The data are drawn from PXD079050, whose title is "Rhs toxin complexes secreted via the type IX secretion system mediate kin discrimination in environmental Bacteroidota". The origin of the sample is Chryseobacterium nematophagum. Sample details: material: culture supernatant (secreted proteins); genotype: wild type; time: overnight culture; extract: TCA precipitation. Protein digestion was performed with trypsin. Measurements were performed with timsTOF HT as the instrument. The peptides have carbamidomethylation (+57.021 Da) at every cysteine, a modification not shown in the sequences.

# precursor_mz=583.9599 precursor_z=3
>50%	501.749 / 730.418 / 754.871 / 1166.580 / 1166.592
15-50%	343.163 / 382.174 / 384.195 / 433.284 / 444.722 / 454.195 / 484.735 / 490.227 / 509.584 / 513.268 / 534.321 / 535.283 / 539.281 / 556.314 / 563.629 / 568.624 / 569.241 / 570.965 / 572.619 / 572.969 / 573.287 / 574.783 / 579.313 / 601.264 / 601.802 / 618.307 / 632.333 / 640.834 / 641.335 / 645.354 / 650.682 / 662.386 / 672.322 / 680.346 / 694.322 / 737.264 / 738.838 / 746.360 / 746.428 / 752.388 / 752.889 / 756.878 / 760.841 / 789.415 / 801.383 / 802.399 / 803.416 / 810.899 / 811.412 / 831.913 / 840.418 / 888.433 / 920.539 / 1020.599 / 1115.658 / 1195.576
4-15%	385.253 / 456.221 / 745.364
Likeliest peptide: AGLDNLFNQDQTSAKK, 90%
Formula: C74H120N22O27
Precursor mass error: -6.5 ppm
Protein: DUF4835 family protein (D1632_01270, A0A3M7LD17)
Protein positions: 216-231
Species: Chryseobacterium nematophagum
Residues whose order the peaks leave open: A1-G2, D4-L6, F7-D10, S13-K15
Ions assigned: {"y(4)": 433.284, "y(5)": 534.321, "y(6)": 662.386, "y(10)": 1166.580, "y(13)²⁺": 754.871, "y(14)²⁺": 811.412, "b(15)²⁺": 802.399, "y(6)-NH3": 645.354, "y(8)-NH3": 888.433, "y(8)-NH3²⁺": 444.722, "y(9)-NH3²⁺": 501.749, "y(10)-H2O²⁺": 574.783, "y(13)-NH3²⁺": 746.360, "b(5)-NH3": 454.195, "internal LDN": 343.163, "internal DNLF": 490.227}